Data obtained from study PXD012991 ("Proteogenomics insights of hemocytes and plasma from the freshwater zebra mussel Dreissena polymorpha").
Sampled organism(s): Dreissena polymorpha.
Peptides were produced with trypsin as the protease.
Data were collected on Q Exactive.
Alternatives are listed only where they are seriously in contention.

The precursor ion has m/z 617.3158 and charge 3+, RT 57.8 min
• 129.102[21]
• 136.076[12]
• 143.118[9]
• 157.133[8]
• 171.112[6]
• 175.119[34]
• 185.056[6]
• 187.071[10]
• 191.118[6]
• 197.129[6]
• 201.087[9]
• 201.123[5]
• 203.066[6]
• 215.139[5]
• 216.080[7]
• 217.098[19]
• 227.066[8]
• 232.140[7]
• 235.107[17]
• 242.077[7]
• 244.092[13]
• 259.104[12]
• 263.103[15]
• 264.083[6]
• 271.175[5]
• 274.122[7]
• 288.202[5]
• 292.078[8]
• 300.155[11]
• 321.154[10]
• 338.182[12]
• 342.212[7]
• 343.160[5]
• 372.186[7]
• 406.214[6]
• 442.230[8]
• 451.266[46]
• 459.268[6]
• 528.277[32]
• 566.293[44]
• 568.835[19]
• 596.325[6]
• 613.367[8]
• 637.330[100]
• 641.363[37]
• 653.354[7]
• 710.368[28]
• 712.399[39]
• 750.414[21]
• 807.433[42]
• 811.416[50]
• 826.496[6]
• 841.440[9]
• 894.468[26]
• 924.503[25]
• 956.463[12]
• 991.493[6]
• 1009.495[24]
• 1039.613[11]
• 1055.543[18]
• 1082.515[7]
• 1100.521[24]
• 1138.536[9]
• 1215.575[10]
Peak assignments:
- 136.076: Y immonium
- 143.118: int GL-CO
- 171.112: int GL
- 175.119: y1
- 185.056: int DS-H2O
- 187.071: int GE
- 191.118: b5-H2O^2+
- 201.087: int AE
- 203.066: int DS
- 271.175: b3
- 300.155: int GEL
- 321.154: y2-NH3
- 338.182: y2
- 342.212: b4
- 451.266: y3
- 528.277: b6
- 566.293: y4
- 613.367: a7
- 637.330: y5
- 641.363: b7
- 712.399: b8
- 750.414: y6
- 807.433: y7
- 841.440: b9
- 894.468: y8
- 956.463: b10
- 1009.495: y9
- 1082.515: b12-H2O
- 1100.521: b12
- 1138.536: y10
Potential peptides:
1. KAAAGELAEDSGLADLYR [very strong, 99%]
Formula: C79H128N22O29
Theoretical neutral mass: 1848.9218 Da
Error: +2.1 ppm
Share of listed intensity explained: 61%
Bonds covered: 14 of 17
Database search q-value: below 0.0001
Protein: EF-hand domain-containing protein (DPMN_123039, A0A9D4GTP7)
Organism: Dreissena polymorpha
Order not shown by the fragments: K1-A3, G5-E6
Likely co-fragmented peptide: FDSGNLC[+57.0215]MITGGHNLGR, 3+, precursor 616.95. Ions: y2 232.140, b2 263.103, y4 459.268, y5 596.325, y7 710.368, y8 811.416, y9 924.503, y10 1055.543, y11 1215.575